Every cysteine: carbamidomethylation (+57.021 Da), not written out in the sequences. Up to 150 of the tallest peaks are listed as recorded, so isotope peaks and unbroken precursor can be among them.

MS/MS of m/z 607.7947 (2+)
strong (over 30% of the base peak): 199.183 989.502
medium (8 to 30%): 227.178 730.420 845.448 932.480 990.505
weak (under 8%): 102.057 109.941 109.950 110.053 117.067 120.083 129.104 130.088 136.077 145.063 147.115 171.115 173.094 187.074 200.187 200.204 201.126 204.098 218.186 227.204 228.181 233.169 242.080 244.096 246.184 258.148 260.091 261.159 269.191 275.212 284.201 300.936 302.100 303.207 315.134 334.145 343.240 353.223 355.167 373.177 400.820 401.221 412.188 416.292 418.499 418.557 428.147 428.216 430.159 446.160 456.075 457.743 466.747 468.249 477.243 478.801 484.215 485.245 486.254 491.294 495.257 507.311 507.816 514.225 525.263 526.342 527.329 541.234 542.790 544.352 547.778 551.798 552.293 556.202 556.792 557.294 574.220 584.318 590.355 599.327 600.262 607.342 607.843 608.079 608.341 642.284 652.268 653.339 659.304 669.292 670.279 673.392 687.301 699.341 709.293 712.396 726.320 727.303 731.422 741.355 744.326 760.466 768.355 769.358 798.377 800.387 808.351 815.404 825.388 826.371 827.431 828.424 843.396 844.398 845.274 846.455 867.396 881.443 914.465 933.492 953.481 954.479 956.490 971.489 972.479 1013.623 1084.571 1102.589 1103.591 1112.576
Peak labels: [(147.115, "y1"), (261.159, "y2"), (768.355, "y6"), (881.443, "y7"), (187.074, "b2"), (334.145, "b3"), (826.371, "b7"), (130.088, "y1-NH3"), (808.351, "b7-H2O"), (102.057, "a1"), (120.083, "Imm-F"), (136.077, "Imm-Y"), (769.358, "y6 M+1")]
Plausible peptides: {"EGFIDTYQNK": 0.90}
Theoretical neutral mass: 1213.5615 Da
Cleavages seen: 6 of 9
Precursor neutral mass: 1213.575 Da

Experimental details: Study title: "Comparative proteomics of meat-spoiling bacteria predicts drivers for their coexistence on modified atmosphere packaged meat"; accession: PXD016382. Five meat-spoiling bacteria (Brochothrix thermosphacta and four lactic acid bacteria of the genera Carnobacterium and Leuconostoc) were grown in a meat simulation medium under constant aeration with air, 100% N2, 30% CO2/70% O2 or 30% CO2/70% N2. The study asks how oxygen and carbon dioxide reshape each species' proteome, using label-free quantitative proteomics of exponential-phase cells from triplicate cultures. Sample details: material: bacterial cells; medium: meat simulation medium; time: exponential growth phase. Enzyme: trypsin. Acquired on Q Exactive HF-X with HCD.